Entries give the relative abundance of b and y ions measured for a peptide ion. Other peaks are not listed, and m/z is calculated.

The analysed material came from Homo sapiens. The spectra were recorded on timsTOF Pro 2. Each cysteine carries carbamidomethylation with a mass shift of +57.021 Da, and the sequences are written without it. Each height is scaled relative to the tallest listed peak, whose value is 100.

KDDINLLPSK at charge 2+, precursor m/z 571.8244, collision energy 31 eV
> 472.240 (Intensität 100) b4
> 331.198 (Intensität 93) y3
> 586.283 (Intensität 78) b5
> 996.536 (Intensität 73) b9
> 1014.547 (Intensität 60) y9
> 444.282 (Intensität 57) y4
> 699.367 (Intensität 54) b6
> 784.493 (Intensität 47) y7
> 671.409 (Intensität 46) y6
> 359.156 (Intensität 42) b3
> 899.520 (Intensität 37) y8
> 909.504 (Intensität 37) b8
> 812.451 (Intensität 33) b7
> 557.366 (Intensität 30) y5

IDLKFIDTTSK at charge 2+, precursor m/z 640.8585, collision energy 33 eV
> 811.420 (Intensität 100) y7
> 939.515 (Intensität 38) y8
> 1167.626 (Intensität 35) y10
> 342.202 (Intensität 33) b3
> 1052.599 (Intensität 29) y9
> 335.193 (Intensität 29) y3
> 664.351 (Intensität 27) y6
> 730.450 (Intensität 21) b6
> 436.240 (Intensität 16) y4
> 845.477 (Intensität 11) b7
> 551.267 (Intensität 9) y5
> 617.366 (Intensität 9) b5

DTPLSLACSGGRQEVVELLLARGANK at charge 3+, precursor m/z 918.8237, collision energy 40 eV
> 698.372 (Intensität 100) b7
> 1105.578 (Intensität 94) b21^2
> 1064.568 (Intensität 93) y20^2
> 672.322 (Intensität 79) b13^2
> 1164.626 (Intensität 75) y22^2
> 1029.050 (Intensität 75) y19^2
> 1247.658 (Intensität 71) b24^2
> 545.315 (Intensität 65) y5
> 1121.110 (Intensität 64) y21^2
> 835.912 (Intensität 60) b16^2
> 900.433 (Intensität 60) b17^2
> 627.335 (Intensität 56) b6
> 736.844 (Intensität 56) b14^2
> 949.034 (Intensität 53) y18^2
> 1013.517 (Intensität 52) b19^2
> 592.362 (Intensität 49) y11^2
> 1183.716 (Intensität 49) y11
> 1304.679 (Intensität 45) b25^2
> 616.353 (Intensität 43) y6
> 1221.168 (Intensität 42) y23^2
> 858.403 (Intensität 40) b8
> 1183.628 (Intensität 39) b22^2
> 1084.647 (Intensität 31) y10
> 1282.784 (Intensität 22) y12
> 729.437 (Intensität 21) y7
> 955.605 (Intensität 13) y9
> 842.521 (Intensität 6) y8

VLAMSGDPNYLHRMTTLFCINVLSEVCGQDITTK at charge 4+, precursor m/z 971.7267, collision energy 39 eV
> 461.719 (Intensität 100) y8^2
> 762.399 (Intensität 100) y7
> 511.253 (Intensität 88) y9^2
> 1104.524 (Intensität 87) b19^2
> 922.430 (Intensität 81) y8
> 577.319 (Intensität 71) y5
> 349.208 (Intensität 67) y3
> 1432.201 (Intensität 64) b25^2
> 462.292 (Intensität 62) y4
> 575.774 (Intensität 61) y10^2
> 1161.066 (Intensität 60) b20^2
> 248.160 (Intensität 56) y2
> 1150.541 (Intensität 53) y10
> 1324.163 (Intensität 52) b23^2
> 1021.498 (Intensität 49) y9
> 1367.679 (Intensität 48) b24^2
> 705.378 (Intensität 47) y6
> 1218.087 (Intensität 46) b21^2
> 1237.573 (Intensität 46) y11
> 674.318 (Intensität 44) b7
> 1161.561 (Intensität 42) b11
> 1267.621 (Intensität 42) b22^2
> 559.291 (Intensität 41) b6
> 1024.508 (Intensität 33) b18^2
> 1350.657 (Intensität 33) y12
> 1481.735 (Intensität 6) b26^2

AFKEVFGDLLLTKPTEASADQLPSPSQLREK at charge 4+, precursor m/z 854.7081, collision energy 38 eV
> 1188.128 (Intensität 100) b22^2
> 521.288 (Intensität 86) y9^2
> 390.208 (Intensität 84) b7^2
> 476.250 (Intensität 78) b4
> 1007.520 (Intensität 73) b9
> 347.208 (Intensität 71) b3
> 857.484 (Intensität 69) y7
> 1131.586 (Intensität 68) b21^2
> 779.409 (Intensität 66) b7
> 504.263 (Intensität 65) b9^2
> 977.497 (Intensität 64) y18^2
> 560.805 (Intensität 62) b10^2
> 1067.557 (Intensität 54) b20^2
> 1041.545 (Intensität 50) y19^2
> 1041.569 (Intensität 39) y9
> 1154.653 (Intensität 39) y10
> 944.516 (Intensität 20) y8

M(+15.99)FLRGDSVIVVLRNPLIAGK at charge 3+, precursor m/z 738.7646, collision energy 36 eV
> 970.561 (Intensität 100) b17^2
> 1006.080 (Intensität 83) b18^2
> 598.392 (Intensität 80) y6
> 590.382 (Intensität 48) y11^2
> 808.951 (Intensität 46) b14^2
> 914.019 (Intensität 44) b16^2
> 922.445 (Intensität 41) b8
> 739.974 (Intensität 34) y14^2
> 540.848 (Intensität 34) y10^2
> 825.999 (Intensität 33) y16^2
> 388.255 (Intensität 31) y4
> 408.195 (Intensität 30) b3
> 617.337 (Intensität 29) b11^2
> 518.268 (Intensität 29) b9^2
> 567.802 (Intensität 29) b10^2
> 275.171 (Intensität 28) y3
> 823.377 (Intensität 28) b7
> 960.591 (Intensität 27) y18^2
> 1034.590 (Intensität 26) b19^2
> 1035.529 (Intensität 25) b9
> 857.477 (Intensität 22) b15^2
> 1179.757 (Intensität 20) y11
> 712.435 (Intensität 17) y7
> 868.536 (Intensität 16) y8
> 981.620 (Intensität 14) y9
> 751.929 (Intensität 14) b13^2
> 736.345 (Intensität 10) b6
> 1080.689 (Intensität 6) y10

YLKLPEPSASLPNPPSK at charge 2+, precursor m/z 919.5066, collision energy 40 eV
> 910.499 (Intensität 100) y9
> 518.334 (Intensität 93) b4
> 405.250 (Intensität 68) b3
> 428.250 (Intensität 58) y4
> 331.198 (Intensität 57) y3
> 839.462 (Intensität 54) y8
> 744.429 (Intensität 48) b6
> 1094.584 (Intensität 43) y11
> 1320.679 (Intensität 40) y13
> 639.346 (Intensität 38) y6
> 1223.627 (Intensität 37) y12
> 542.293 (Intensität 36) y5
> 1199.667 (Intensität 34) b11
> 1433.763 (Intensität 7) y14

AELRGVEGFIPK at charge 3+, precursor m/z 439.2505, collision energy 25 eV
> 561.340 (Intensität 100) y5
> 622.854 (Intensität 93) y11^2
> 626.362 (Intensität 74) b6
> 470.272 (Intensität 73) b4
> 959.495 (Intensität 66) b9

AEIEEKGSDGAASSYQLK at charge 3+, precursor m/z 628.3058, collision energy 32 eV
> 841.915 (Intensität 100) y16^2
> 725.383 (Intensität 98) y6
> 785.373 (Intensität 96) y15^2
> 508.730 (Intensität 75) b10^2
> 796.420 (Intensität 75) y7
> 572.256 (Intensität 61) b5
> 544.249 (Intensität 60) b11^2
> 551.319 (Intensität 53) y4
> 720.852 (Intensität 52) y14^2
> 1039.505 (Intensität 49) y10
> 260.197 (Intensität 46) y2
> 638.351 (Intensität 46) y5
> 1158.527 (Intensität 45) b12
> 579.767 (Intensität 43) b12^2
> 748.331 (Intensität 39) b15^2
> 314.171 (Intensität 38) b3
> 443.214 (Intensität 33) b4
> 1183.559 (Intensität 33) y12
> 1332.591 (Intensität 31) b14
> 1016.453 (Intensität 30) b10
> 924.479 (Intensität 27) y9
> 1087.490 (Intensität 13) b11
> 959.432 (Intensität 12) b9
> 906.437 (Intensität 4) y17^2

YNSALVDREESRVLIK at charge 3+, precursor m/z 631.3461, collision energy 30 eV
> 728.928 (Intensität 100) y12^2
> 807.962 (Intensität 50) y14^2
> 973.568 (Intensität 50) y8
> 260.197 (Intensität 48) y2
> 864.984 (Intensität 46) y15^2
> 715.482 (Intensität 45) y6
> 565.338 (Intensität 42) y9^2
> 764.446 (Intensität 42) y13^2
> 549.267 (Intensität 40) b5
> 816.921 (Intensität 34) b14^2

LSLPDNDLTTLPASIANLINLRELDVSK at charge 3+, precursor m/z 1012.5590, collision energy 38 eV
> 1352.232 (Intensität 100) b25^2
> 1361.735 (Intensität 100) y25^2
> 969.489 (Intensität 81) b9
> 927.028 (Intensität 77) y17^2
> 1034.094 (Intensität 72) y19^2
> 333.213 (Intensität 62) y3
> 1084.618 (Intensität 60) y20^2
> 846.468 (Intensität 53) y7
> 1255.695 (Intensität 48) y23^2
> 755.357 (Intensität 43) b7
> 1141.160 (Intensität 41) y21^2
> 959.552 (Intensität 38) y8
> 1418.277 (Intensität 33) y26^2
> 868.441 (Intensität 28) b8

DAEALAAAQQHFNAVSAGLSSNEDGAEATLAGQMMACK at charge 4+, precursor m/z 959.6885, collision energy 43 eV
> 719.828 (Intensität 100) y14^2
> 825.342 (Intensität 98) y7
> 812.889 (Intensität 91) b16^2
> 876.919 (Intensität 77) b18^2
> 684.321 (Intensität 76) b13^2
> 655.799 (Intensität 68) y12^2
> 768.320 (Intensität 64) y6
> 378.181 (Intensität 62) y3
> 1110.510 (Intensität 60) y10
> 713.346 (Intensität 57) b8
> 642.309 (Intensität 56) b7
> 1310.590 (Intensität 53) y12
> 1106.488 (Intensität 50) y22^2
> 1181.548 (Intensität 49) y11
> 500.235 (Intensität 46) b5
> 896.379 (Intensität 46) y8
> 1009.463 (Intensität 43) y9
> 307.143 (Intensität 41) y2
> 640.262 (Intensität 41) y5
> 719.839 (Intensität 41) b14^2
> 1553.676 (Intensität 39) y15
> 509.221 (Intensität 33) y4
> 1695.808 (Intensität 32) b17
> 571.272 (Intensität 29) b6
> 841.405 (Intensität 24) b9

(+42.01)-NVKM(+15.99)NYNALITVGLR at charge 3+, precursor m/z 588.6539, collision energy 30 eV
> 658.425 (Intensität 100) y6
> 386.258 (Intensität 64) y7^2
> 771.509 (Intensität 45) y7
> 545.341 (Intensität 33) y5
> 1106.530 (Intensität 27) b9
> 329.716 (Intensität 26) y6^2
> 553.769 (Intensität 24) b9^2
> 993.446 (Intensität 20) b8
> 1219.614 (Intensität 13) b10
> 710.369 (Intensität 11) b12^2